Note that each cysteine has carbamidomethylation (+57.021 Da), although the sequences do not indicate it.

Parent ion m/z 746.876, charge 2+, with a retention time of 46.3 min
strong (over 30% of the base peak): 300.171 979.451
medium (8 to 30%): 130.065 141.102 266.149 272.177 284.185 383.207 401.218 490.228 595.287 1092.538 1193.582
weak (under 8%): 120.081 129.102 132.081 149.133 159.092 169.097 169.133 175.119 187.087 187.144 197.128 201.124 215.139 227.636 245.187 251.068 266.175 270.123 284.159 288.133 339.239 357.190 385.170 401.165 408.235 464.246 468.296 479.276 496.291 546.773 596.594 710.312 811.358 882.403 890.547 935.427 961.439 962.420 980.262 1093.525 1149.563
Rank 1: LWTLPATDMSTTR
Confidence in the match: 99%
Monoisotopic mass: 1491.7392 Da
Backbone bonds with an ion: 9 of 12
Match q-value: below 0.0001
Precursor neutral mass: 1491.737 Da
Order taken from the database: L1-W2, S10-T12
Labelled peaks: y1 (175.119), y4 (464.246), y5 (595.287), y6 (710.312), y7 (811.358), y8 (882.403), y9 (979.451), y9^2 (490.228), y10 (1092.538), y10^2 (546.773), y11 (1193.582), b2 (300.171), b3 (401.218), y9-H2O (961.439), y9-NH3 (962.420), b3-H2O (383.207), b4-H2O (496.291), a2 (272.177), PA-CO internal (141.102), PA internal (169.097), TL-CO internal (187.144), TL-H2O internal (197.128), TL internal (215.139), WT-H2O internal (270.123), WT internal (288.133), PATD internal (385.170), imm(W) (159.092)

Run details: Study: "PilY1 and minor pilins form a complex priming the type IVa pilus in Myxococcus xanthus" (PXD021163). The sample was sourced from Myxococcus xanthus DK 1622. Conditions of this sample: strain: DK1622 derivative. Protease for the digest: trypsin. Measurements were performed with Q Exactive as the instrument.